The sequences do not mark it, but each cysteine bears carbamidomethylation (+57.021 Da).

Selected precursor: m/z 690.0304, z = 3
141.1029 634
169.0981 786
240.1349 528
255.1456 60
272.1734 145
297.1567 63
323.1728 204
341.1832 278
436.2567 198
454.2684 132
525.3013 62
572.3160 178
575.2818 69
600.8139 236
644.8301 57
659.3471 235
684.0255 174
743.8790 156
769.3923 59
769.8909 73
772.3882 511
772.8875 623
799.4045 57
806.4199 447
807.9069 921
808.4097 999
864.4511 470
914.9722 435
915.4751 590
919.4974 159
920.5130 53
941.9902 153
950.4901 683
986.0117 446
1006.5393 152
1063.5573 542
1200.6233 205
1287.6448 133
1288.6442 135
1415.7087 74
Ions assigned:
mz,ion
272.1734,y2
572.3160,y6
659.3471,y7
806.4199,y8
919.4974,y9
1006.5393,y10
1063.5573,y11
1200.6233,y12
600.8139,y12(2+)
1287.6448,y13
1415.7087,y14
743.8790,y15(2+)
772.3882,y16(2+)
807.9069,y17(2+)
864.4511,y18(2+)
914.9722,y19(2+)
950.4901,y20(2+)
986.0117,y21(2+)
169.0981,b2
240.1349,b3
341.1832,b4
454.2684,b5
525.3013,b6
575.2818,b13(2+)
255.1456,y2-17
323.1728,b4-18
436.2567,b5-18
141.1029,a2
684.0255,precursor-18(3+)
772.8875,y16(2+) isotope
808.4097,y17(2+) isotope
915.4751,y19(2+) isotope
1288.6442,y13 isotope
Putative peptide: PAATLAGAQSHGSIFSGTAAPR
Confidence: 0.99
Molecular formula: C89H142N28O29; Backbone bonds with an ion: 17 of 21; From protein: Neurogenic differentiation factor 1 (NEUROD1, Q13562); Protein positions: 304-325; Order not shown by the fragments: G17-A20, P21-R22

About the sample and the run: Taxonomy: Homo sapiens. Peptides were fragmented with HCD.